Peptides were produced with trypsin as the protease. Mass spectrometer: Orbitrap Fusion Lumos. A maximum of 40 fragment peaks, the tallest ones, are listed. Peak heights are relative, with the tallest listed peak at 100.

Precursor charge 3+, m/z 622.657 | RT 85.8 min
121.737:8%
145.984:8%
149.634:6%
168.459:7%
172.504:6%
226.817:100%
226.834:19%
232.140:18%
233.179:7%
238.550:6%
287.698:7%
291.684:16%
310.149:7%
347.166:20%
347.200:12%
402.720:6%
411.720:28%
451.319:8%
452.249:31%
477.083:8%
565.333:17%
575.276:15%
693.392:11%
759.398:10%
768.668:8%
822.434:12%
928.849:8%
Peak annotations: 232.140 -> y2 +GR | 347.166 -> y3 +N(deam) | 575.276 -> y5 +LD | 759.398 -> y7 +AL | 452.249 -> b1 +(tmtpro)-M(ox) | 565.333 -> b2 +L | 693.392 -> b3 +Q | 822.434 -> b4 +E
Candidate: (tmtpro)-M(ox)LQEAVDALLDN(deam)GR
Estimated confidence: 0.99
PTMs: a TMTpro tag on the N-terminus, oxidation on M1 and deamidation on N12
Formula: C72[13C]7H133N19[15N]2O28S
Calculated monoisotopic mass: 1864.9525 Da
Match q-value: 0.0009
From protein: DNA-directed RNA polymerase subunit beta' (rpoC, Q6MJ10)
Protein positions: 298-311
Protein's organism: Bdellovibrio bacteriovorus
Measured neutral mass: 1864.949 Da